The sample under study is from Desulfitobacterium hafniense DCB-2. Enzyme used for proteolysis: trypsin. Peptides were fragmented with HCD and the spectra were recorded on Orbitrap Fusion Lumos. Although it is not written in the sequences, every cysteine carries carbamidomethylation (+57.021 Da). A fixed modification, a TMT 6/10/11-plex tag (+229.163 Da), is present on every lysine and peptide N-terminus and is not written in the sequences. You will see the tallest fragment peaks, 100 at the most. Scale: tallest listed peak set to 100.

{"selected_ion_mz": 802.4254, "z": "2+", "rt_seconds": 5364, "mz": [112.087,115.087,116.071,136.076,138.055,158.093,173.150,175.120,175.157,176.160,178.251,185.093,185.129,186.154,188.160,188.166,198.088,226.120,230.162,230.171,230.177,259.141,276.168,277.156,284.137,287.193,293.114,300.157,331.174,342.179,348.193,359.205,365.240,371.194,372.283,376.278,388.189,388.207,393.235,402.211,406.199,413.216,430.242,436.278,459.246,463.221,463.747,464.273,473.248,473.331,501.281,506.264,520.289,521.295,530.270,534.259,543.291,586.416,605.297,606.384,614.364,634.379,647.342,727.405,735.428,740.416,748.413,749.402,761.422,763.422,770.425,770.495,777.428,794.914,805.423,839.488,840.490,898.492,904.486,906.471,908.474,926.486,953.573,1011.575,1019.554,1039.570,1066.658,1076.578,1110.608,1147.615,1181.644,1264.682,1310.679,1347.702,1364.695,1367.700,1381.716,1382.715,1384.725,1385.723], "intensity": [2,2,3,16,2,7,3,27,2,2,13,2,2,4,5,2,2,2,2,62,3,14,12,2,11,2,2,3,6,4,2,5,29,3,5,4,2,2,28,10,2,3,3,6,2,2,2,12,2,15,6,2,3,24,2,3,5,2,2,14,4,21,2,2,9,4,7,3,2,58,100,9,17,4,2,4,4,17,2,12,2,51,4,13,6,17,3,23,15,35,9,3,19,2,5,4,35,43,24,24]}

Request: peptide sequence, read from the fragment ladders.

At charge 2+, a precursor m/z of 802.4254 gives a neutral mass of 1602.836 Da.

Stepping through the b ions from the N-terminus, beginning from a proton (1.007):
b1 393.235: +392.228 = Y with the terminal +229.16
b2 464.273: +71.038 = A
b3 521.295: +57.022 = G
b4 634.379: +113.084 = L/I
b5 763.422: +129.043 = E
b6 926.486: +163.064 = Y
b7 1039.570: +113.084 = L/I
b8 1110.608: +71.038 = A
b9 1181.644: +71.036 = A
From the last b ion to the whole peptide (MH+, less water): 404.19 = a gap (residues unknown)

Reading, N- to C-terminus: YAGLEYLAA{404.19} (unresolved stretches are given as masses). Read L as L or I.

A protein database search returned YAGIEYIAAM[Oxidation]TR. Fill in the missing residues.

404.19 Da is M[Oxidation]TR, whose residues add up to 404.184.
Total: 1602.828 Da calculated, 1602.836 Da from the precursor.

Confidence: near certain, 99%
What each peak is: immonium R-NH3 112.087; immonium Y 136.076; y1-NH3 158.093; y1 175.120; intact tag 230.171; y2-NH3 259.141; y2 276.168; internal GIE 300.157; y6-NH3++ 331.174; internal YIA 348.193; y3-CH4SO 359.205; a1 365.240; internal AGIE 371.194; internal IEY-H2O 388.189; b1 393.235; internal IEY 406.199; y4-CH4SO 430.242; a2 436.278; internal GIEY 463.221; b2 464.273; y5-CH4SO 501.281; b3 521.295; a4 606.384; y6-CH4SO 614.364; b4 634.379; a5 735.428; b5 763.422; precursor-CH4SO++ 770.425; y7-CH4SO 777.428; a6 898.492; y8-CH4SO 906.471; b6-H2O 908.474; b6 926.486; a7 1011.575; y9-CH4SO 1019.554; b7 1039.570; y10-CH4SO 1076.578; b8 1110.608; y11-CH4SO 1147.615; b9 1181.644; b10-CH4SO 1264.682; b10-H2O 1310.679